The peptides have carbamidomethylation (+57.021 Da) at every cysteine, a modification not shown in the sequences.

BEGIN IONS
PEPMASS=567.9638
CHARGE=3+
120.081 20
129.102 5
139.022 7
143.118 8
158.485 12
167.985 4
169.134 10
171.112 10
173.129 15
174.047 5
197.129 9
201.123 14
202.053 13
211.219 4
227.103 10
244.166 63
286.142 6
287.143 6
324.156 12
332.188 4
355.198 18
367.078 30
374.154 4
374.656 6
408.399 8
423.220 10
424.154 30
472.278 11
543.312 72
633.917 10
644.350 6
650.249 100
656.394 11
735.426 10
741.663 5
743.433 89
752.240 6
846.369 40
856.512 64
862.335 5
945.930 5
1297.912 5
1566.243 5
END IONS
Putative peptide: M(ox)EFPEPVISIAVEPK
Reliability: near certain, 99%
Mods: oxidation on M1; Theoretical neutral mass: 1700.8695 Da; Share of listed intensity explained: 78%; Backbone bonds with an ion: 8 of 14; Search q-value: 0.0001; Source protein: Elongation factor G (fusA, P0A6N0); Position in protein: 409-423; Measured neutral mass: 1700.870 Da; Stretches of unproven order: M1-F3, P4-E5, P6-V7, V12-E13, P14-K15
Ion assignments:
y2	244.166
y4	472.278
y5	543.312
y6	656.394
y7	743.433
y8	856.512
b3	424.154
b5	650.249
b7	846.369
y1-H2O	129.102
y3-H2O	355.198
internal AV-CO	143.118
internal PV-CO	169.134
internal AV	171.112
internal IS-CO	173.129
internal PV	197.129
internal IS	201.123
internal PE	227.103
internal PEP	324.156
Imm-F	120.081

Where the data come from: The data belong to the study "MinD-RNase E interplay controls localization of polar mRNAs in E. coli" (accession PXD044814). Sample organism: Escherichia coli. Experimental condition: strain: chi1488 (minicell-producing); material: minicells (cell poles); extract: anti-GFP pull-down of MS2-GFP-bound RNA, on-bead tryptic digest. The digest was prepared with trypsin. Instrument of acquisition: Q Exactive Plus. Fragment peaks have been charge-reduced to 1+ wherever their charge could be determined.